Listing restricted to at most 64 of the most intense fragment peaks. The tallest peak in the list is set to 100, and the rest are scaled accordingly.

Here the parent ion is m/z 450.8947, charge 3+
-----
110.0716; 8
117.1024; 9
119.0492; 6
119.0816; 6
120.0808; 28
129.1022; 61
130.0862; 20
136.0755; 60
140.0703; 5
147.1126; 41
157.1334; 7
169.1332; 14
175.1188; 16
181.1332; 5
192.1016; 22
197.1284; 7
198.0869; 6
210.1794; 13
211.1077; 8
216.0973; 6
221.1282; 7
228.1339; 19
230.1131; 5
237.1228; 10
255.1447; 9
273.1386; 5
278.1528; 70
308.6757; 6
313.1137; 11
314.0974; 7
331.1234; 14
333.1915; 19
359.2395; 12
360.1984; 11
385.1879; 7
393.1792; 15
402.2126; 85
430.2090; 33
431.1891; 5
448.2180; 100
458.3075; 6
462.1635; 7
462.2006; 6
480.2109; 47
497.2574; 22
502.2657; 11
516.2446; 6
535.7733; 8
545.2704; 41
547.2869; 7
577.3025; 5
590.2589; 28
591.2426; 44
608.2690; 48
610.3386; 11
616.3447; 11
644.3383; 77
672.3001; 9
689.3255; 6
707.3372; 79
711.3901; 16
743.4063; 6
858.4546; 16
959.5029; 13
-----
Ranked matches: {"KFGDPVVQSDMK": "99%"}
Chemical formula: C59H95N15O19S
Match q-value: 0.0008
Protein match: Heat shock 70 kDa protein 1A (HSPA1A, P0DMV8)
Organism: Homo sapiens
Stretches of unproven order: K1-G3
Peak identities:
y1: 147.1126
y2: 278.1528
y3: 393.1792
y4: 480.2109
y5: 608.2690
y6: 707.3372
b3: 333.1915
b4: 448.2180
b5: 545.2704
b5 2+: 273.1386
b6: 644.3383
b7: 743.4063
y1-H2O: 129.1022
y1-NH3: 130.0862
y4-H2O: 462.2006
y5-H2O: 590.2589
y5-NH3: 591.2426
y6-H2O: 689.3255
b4-H2O: 430.2090
b4-NH3: 431.1891
b4-NH3 2+: 216.0973
a6: 616.3447
int(PV-CO): 169.1332
int(PV): 197.1284
int(VQ): 228.1339
int(QSD-H2O): 313.1137
int(QSD): 331.1234
int(QSDM): 462.1635
F immonium: 120.0808

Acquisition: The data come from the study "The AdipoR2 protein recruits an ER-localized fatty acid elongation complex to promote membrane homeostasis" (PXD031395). Species in the dataset: Caenorhabditis elegans and Homo sapiens. The sample: strain: HEK293; material: cells; extract: anti-HA immunoprecipitate; method: Q Exactive HF, HCD. For digestion, trypsin was used. Fragmentation | HCD.